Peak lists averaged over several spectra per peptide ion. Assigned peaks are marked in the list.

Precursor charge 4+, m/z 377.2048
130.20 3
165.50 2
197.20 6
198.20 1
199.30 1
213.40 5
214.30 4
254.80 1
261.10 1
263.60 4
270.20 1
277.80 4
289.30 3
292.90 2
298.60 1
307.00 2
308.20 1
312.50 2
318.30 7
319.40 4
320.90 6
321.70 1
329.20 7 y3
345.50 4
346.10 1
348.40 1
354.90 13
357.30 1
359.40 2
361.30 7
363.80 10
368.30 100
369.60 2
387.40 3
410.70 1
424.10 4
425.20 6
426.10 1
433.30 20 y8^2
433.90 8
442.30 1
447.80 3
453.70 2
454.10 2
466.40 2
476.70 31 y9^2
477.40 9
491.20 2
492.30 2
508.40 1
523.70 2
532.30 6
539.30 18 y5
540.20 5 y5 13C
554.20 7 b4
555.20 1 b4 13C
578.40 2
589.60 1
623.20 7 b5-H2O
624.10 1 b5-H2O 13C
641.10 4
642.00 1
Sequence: HTWESIGRPLPGR
Match confidence: 0.99
Elemental formula: C67H104N22O18
Calculated mass: 1504.7899 Da
Intensity explained: 27%
Bonds covered: 4 of 12
Protein's organism: Escherichia coli
Residues whose order the peaks leave open: H1-E4, I6-R8, P9-L10, P11-R13

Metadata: The biological source of the sample is Escherichia coli. The experiment used CID for fragmentation. Fragment tolerance: 0.5 m/z.